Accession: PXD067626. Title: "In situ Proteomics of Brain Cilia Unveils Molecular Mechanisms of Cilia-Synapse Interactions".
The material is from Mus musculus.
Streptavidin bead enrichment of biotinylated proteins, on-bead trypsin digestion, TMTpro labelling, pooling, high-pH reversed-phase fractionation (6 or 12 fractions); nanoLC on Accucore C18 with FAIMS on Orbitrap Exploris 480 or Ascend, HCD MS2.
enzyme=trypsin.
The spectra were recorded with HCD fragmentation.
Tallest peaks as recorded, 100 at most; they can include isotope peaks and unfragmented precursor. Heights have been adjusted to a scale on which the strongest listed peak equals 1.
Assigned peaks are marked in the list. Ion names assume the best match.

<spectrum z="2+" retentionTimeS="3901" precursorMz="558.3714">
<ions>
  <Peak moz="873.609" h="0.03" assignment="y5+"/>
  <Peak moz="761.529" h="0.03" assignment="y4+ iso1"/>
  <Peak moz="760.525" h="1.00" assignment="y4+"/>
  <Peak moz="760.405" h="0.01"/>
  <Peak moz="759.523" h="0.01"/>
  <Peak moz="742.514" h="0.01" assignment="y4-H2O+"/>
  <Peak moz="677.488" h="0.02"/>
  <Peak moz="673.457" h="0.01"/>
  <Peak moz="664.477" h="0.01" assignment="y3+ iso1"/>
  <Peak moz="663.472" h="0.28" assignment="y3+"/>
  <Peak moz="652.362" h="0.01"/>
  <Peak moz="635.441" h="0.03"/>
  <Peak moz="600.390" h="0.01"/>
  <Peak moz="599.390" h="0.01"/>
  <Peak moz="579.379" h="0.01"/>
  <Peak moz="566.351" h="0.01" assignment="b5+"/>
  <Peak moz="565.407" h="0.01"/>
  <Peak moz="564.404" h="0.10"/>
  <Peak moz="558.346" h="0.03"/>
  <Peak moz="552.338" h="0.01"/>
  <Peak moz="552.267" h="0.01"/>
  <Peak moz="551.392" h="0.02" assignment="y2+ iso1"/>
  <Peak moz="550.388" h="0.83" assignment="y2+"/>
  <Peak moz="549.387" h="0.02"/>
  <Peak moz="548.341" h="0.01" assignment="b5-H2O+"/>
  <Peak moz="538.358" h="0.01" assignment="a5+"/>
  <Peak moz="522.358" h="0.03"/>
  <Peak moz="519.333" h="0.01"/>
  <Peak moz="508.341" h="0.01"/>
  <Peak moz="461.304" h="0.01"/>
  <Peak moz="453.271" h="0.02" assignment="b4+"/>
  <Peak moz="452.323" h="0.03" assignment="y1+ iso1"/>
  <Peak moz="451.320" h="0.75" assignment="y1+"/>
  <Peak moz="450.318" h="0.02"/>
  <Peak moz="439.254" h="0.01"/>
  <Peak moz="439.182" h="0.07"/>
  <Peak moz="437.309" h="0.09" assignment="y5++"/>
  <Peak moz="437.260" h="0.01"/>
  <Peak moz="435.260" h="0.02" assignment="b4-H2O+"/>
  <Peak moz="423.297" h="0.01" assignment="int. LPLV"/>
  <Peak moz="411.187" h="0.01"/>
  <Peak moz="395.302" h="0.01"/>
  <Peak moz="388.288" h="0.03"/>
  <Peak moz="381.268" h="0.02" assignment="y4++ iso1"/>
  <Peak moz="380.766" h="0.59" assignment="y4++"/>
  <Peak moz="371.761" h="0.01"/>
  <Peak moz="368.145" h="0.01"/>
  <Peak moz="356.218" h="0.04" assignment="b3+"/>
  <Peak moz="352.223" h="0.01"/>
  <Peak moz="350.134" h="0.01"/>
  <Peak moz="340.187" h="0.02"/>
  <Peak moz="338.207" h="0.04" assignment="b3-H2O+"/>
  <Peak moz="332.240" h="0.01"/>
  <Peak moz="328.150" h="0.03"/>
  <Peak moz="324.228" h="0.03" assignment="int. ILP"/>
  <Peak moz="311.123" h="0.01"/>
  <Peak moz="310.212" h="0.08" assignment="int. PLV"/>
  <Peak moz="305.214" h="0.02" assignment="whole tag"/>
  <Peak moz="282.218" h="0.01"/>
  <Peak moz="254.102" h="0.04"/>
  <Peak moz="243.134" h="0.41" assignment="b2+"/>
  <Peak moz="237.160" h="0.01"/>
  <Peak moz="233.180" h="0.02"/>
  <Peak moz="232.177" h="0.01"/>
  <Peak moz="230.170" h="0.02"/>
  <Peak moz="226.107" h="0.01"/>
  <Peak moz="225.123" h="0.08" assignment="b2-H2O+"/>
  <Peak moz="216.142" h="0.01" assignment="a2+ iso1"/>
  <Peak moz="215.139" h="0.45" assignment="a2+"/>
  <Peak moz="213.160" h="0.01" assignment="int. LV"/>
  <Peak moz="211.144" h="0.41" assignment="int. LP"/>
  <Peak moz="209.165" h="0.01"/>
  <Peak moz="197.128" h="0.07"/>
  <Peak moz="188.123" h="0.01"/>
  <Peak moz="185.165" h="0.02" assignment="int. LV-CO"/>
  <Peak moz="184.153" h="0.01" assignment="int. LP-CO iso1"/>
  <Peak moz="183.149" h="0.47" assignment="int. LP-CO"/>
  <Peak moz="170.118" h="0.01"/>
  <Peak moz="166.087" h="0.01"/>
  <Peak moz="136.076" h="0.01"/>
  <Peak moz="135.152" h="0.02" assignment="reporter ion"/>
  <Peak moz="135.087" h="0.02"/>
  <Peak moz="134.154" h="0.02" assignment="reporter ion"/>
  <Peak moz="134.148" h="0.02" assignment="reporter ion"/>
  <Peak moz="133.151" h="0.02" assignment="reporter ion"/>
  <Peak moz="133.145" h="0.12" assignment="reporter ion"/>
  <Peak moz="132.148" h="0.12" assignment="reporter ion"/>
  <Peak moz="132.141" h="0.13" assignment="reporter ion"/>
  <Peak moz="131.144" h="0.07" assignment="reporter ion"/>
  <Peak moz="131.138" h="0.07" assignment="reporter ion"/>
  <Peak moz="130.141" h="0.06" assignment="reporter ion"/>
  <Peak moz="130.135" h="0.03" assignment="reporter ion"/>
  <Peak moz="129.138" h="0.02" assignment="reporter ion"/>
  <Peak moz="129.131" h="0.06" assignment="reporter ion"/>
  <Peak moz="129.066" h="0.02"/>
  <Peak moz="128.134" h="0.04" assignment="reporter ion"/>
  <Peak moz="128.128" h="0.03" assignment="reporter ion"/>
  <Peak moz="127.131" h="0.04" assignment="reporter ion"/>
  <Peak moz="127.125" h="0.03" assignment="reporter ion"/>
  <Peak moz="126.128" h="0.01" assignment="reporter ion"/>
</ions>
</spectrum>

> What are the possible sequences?
EILPLVK(+304.21)
Confidence: 98%

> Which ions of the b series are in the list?
b2, b3, b4 and b5.